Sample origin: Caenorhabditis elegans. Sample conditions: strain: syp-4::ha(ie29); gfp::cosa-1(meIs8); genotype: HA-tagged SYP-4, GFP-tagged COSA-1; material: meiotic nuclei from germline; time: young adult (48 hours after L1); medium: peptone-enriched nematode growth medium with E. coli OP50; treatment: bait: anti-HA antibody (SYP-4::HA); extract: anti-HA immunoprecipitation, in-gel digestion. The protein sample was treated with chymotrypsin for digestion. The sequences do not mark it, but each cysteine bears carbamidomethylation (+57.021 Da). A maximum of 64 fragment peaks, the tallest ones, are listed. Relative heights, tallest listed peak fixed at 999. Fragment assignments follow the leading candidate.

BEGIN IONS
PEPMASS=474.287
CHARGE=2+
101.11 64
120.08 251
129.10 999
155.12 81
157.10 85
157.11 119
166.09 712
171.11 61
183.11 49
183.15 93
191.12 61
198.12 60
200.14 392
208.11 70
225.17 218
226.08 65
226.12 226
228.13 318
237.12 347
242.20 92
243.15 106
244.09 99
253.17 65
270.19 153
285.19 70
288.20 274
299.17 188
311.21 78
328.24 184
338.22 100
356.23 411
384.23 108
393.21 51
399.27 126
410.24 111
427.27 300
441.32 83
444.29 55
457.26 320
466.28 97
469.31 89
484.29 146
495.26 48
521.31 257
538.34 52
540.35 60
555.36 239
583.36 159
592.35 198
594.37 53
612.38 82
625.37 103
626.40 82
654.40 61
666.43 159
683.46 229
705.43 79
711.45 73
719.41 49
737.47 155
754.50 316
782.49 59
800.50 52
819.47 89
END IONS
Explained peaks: 166.09 y1 | 356.23 b3 | 237.12 y2 | 228.13 int. GVA | 754.50 a8 | 427.27 b4 | 521.31 y5 | 120.08 imm. F | 555.36 b5 | 683.46 a7 | 226.12 b2-NH3 | 592.35 y6 | 299.17 int. NIA | 328.24 a3 | 399.27 a4 | 410.24 y8++ | 243.15 b2 | 338.22 b3-H2O | 819.47 y8 | 612.38 b6 | 705.43 y7 | 711.45 b7 | 285.19 int. KGV | 101.11 a1 | 782.49 b8 | 594.37 b6-H2O | 538.34 b5-NH3 | 393.21 y4
Putative peptide: KNIAKGVAF
Certainty: very strong, 99%
Calculated mass: 946.5600 Da; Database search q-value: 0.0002; Protein match: Malate dehydrogenase, mitochondrial (mdh-2, O02640); Organism: Caenorhabditis elegans; Termini: one end was not made by the enzyme